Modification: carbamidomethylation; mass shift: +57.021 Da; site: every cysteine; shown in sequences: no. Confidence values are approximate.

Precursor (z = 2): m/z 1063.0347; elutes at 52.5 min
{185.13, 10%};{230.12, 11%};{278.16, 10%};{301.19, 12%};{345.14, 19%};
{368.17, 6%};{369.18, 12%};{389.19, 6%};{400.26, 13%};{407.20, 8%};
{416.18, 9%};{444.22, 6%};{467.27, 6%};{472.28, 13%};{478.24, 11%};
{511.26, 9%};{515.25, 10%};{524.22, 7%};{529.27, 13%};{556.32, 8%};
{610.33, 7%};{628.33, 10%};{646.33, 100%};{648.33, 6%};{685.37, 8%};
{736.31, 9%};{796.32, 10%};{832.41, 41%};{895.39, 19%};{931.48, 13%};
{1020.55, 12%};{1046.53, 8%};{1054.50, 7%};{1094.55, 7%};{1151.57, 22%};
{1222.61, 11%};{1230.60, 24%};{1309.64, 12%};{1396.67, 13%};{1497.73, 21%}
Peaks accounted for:
ion	m/z
y2 +MK	278.16
y3 +E	407.20
y4 +A	478.24
y6 +PA	646.33
y7 +W	832.41
y8 +V	931.48
y9 +Y	1094.55
y10 +G	1151.57
y11 +A	1222.61
y12 +S	1309.64
y13 +S	1396.67
y14 +T	1497.73
b2 +IA	185.13
b5 +TQD	529.27
b6 +V	628.33
y3-18	389.19
b5-18	511.26
b6-18	610.33
TQ internal	230.12
TQD internal	345.14
PAAE internal	369.18
TQDV internal	444.22
Interpretation: IATQDVTSSAGYVWPAAEMK, probability 99%
Modified residues: none
Calculated monoisotopic mass: 2124.0198 Da
Error: +16.5 ppm
Explained intensity: 66%
Bond coverage: 14 of 19
Stretches of unproven order: I1-A2, T3-D5, P15-A16, M19-K20

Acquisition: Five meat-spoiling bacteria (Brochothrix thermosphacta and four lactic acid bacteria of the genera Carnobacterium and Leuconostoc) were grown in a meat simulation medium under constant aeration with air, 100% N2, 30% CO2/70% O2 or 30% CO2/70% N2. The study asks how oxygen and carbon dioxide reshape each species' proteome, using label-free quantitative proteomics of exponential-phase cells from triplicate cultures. Cells lysed in 8 M urea by bead beating, reduced (DTT), alkylated (chloroacetamide), trypsin digested, desalted; nanoLC C18 50 min gradient on Q Exactive HF-X, DDA, HCD, positive mode, label-free quantification. The sample: material: bacterial cells; medium: meat simulation medium; time: exponential growth phase. Digestion was done with trypsin. These are HCD spectra acquired on Q Exactive HF-X.